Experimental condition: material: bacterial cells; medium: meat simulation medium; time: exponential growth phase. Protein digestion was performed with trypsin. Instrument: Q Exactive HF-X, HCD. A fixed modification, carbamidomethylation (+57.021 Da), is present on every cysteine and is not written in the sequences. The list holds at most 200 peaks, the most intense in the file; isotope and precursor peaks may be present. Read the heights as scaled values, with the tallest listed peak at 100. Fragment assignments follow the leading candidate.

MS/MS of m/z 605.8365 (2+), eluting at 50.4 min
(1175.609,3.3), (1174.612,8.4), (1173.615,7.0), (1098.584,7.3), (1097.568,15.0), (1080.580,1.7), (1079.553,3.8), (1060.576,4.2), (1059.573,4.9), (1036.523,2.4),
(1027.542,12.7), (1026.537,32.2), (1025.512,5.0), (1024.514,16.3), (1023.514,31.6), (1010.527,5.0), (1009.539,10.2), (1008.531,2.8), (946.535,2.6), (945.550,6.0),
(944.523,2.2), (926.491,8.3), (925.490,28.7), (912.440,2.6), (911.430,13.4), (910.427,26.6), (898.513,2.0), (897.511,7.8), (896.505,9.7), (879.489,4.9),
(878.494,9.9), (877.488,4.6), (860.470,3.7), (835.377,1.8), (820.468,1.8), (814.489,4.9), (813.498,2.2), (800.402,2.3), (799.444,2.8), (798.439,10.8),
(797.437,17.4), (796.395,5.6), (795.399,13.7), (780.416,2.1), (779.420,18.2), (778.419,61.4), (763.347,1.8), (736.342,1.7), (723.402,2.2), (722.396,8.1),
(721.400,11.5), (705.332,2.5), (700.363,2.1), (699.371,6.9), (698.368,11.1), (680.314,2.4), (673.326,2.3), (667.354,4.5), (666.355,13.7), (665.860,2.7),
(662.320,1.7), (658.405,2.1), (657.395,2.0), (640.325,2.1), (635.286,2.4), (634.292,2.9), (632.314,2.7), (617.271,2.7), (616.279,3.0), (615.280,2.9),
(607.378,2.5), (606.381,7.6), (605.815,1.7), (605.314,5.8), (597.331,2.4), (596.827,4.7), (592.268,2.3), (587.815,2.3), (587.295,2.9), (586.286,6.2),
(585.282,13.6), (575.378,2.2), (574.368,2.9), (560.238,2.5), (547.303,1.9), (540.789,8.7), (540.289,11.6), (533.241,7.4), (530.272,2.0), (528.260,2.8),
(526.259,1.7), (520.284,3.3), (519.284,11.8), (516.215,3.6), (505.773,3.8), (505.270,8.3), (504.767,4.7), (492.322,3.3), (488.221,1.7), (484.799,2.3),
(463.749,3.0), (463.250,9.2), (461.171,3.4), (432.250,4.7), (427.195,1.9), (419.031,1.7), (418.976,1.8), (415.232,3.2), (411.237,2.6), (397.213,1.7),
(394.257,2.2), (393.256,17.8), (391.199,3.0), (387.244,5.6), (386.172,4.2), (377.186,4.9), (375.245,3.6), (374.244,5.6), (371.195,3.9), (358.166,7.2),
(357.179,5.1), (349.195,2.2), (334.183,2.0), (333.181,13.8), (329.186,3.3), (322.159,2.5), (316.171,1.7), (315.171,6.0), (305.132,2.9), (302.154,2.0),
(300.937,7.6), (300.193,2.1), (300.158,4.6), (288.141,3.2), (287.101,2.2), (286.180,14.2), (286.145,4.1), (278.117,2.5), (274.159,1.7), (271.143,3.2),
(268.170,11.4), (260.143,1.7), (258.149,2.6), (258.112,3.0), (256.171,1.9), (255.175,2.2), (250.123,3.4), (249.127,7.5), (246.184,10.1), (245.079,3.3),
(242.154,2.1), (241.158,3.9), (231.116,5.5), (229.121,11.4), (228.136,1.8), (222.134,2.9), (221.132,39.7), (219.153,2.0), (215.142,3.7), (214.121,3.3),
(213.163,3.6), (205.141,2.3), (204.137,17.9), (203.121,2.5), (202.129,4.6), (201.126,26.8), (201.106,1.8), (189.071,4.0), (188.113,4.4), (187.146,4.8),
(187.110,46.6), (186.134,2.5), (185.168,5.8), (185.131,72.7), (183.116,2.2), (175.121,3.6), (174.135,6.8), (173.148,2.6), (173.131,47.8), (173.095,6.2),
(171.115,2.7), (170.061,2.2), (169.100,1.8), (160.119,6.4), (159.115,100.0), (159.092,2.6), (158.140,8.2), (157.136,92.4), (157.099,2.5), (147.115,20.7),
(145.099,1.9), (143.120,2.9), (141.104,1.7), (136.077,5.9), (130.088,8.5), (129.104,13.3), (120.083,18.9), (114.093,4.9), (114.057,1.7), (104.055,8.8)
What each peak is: 147.115 (y1), 246.184 (y2), 393.256 (y3), 492.322 (y4), 721.400 (y6), 778.419 (y7), 925.490 (y8), 463.250 (y8++), 1026.537 (y9), 1097.568 (y10), 185.131 (b2), 286.180 (b3), 129.104 (y1-H2O), 130.088 (y1-NH3), 375.245 (y3-H2O), 1008.531 (y9-H2O), 504.767 (y9-H2O++), 540.289 (y10-H2O++), 268.170 (b3-H2O), 800.402 (b8-H2O), 157.136 (a2), 596.827 (parent-H2O++), 287.101 (int. GDN), 377.186 (int. ATFG), 386.172 (int. GDNV), 120.083 (immonium F), 158.140 (a2 13C), 186.134 (b2 13C), 394.257 (y3 13C), 463.749 (y8++ 13C), 540.789 (y10-H2O++ 13C), 597.331 (parent-H2O++ 13C), 779.420 (y7 13C), 780.416 (y7 13C2), 926.491 (y8 13C), 1027.542 (y9 13C)
Call: IATFGDNVFVK, probability 0.99
Mods: none
Chemical formula: C57H87N13O16
Precursor error: +15.7 ppm
Matched intensity: 35%
Cleavages seen: 9 of 10
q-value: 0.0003
Measured neutral mass: 1209.658 Da
Residues the ladder does not order: D6-N7
Another precursor seems to contribute: SVLDEFSVEGK (2+, m/z 605.31): 187.110 (b2), 204.137 (y2), 300.193 (b3), 333.181 (y3), 432.250 (y4), 519.284 (y5), 666.355 (y6), 795.399 (y7), 910.427 (y8), 1023.514 (y9)